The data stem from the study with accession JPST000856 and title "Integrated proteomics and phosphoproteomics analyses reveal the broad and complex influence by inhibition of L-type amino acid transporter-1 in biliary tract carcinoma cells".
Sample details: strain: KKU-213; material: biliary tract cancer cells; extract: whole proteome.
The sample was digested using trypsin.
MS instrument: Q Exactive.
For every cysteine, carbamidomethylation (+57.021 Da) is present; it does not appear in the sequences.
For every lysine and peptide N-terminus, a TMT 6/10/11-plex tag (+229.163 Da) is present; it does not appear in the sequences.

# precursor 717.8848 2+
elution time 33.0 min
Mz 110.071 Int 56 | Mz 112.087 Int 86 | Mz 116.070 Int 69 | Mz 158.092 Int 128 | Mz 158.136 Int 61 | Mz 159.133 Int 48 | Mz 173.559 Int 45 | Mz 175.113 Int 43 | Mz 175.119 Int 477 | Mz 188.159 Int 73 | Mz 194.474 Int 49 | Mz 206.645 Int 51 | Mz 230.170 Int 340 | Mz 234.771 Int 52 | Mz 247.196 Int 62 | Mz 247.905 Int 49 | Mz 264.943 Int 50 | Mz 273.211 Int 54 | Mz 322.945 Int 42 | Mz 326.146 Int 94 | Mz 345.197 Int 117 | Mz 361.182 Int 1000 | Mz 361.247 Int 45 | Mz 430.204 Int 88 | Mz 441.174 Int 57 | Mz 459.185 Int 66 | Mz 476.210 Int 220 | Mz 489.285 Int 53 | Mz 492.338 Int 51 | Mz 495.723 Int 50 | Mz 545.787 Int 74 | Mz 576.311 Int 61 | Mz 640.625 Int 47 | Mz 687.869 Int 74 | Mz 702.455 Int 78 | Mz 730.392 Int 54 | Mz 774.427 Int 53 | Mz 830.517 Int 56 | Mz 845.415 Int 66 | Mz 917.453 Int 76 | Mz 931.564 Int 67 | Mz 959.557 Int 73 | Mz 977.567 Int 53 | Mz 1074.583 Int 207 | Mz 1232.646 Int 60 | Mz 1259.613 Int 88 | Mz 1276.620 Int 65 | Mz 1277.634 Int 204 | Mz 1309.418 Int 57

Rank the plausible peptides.
DKQEN[Deamidated]GER (prob. 99%)

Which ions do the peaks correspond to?
m/z 175.119: y1
m/z 361.182: y3
m/z 476.210: y4
m/z 545.787: y7^2
m/z 345.197: b1
m/z 702.455: b2
m/z 830.517: b3
m/z 959.557: b4
m/z 1074.583: b5
m/z 158.092: y1-NH3
m/z 459.185: y4-NH3
m/z 931.564: a4
m/z 730.392: internal KQEN[Deamidated]
m/z 112.087: immonium R-NH3
m/z 230.170: whole tag

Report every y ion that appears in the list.
y1, y3, y4 and y7.

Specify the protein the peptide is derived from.
Lysine-specific demethylase 9 (RSBN1, Q5VWQ0), residues 215 to 222.

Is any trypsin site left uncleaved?
The peptide has 1, after K2.

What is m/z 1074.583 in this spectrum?
mz=1074.583; ion=b5; description=the first 5 residues (DKQEN), charge 1+